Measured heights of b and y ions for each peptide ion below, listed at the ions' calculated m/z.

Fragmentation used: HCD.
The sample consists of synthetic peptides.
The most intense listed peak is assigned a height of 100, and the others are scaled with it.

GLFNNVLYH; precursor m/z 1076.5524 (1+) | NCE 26
156.077 33 y1
319.140 58 y2
432.224 100 y3
531.293 32 y4
546.267 10 b5
645.336 84 y5
758.420 55 b7
759.378 20 y6
906.447 26 y7
921.483 87 b8

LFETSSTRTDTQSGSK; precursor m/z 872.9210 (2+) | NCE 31
147.113 50 y1
234.145 50 y2
261.160 100 b2
291.166 75 y3
378.198 100 y4
390.202 25 b3
506.257 12 y5
607.305 88 y6
678.323 75 y13(2+)
742.845 75 y14(2+)
816.379 75 y15(2+)
1080.528 12 y10
1138.537 100 b10
1167.560 25 y11
1239.585 12 b11
1254.592 50 y12
1355.640 50 y13
1367.644 50 b12
1454.676 25 b13
1484.682 62 y14
1511.697 25 b14
1598.729 12 b15

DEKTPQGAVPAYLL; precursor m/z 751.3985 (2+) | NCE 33
132.102 21 y1
245.077 11 b2
245.186 82 y2
373.172 14 b3
378.680 4 b7(2+)
408.249 12 y3
414.198 18 b8(2+)
463.733 14 b9(2+)
474.219 30 b4
512.259 11 b10(2+)
547.777 11 b11(2+)
571.272 7 b5
576.339 96 y5
629.309 12 b12(2+)
675.408 12 y6
685.851 7 b13(2+)
699.331 9 b6
756.352 5 b7
827.389 32 b8
926.458 100 b9
1094.548 49 b11
1257.611 32 b12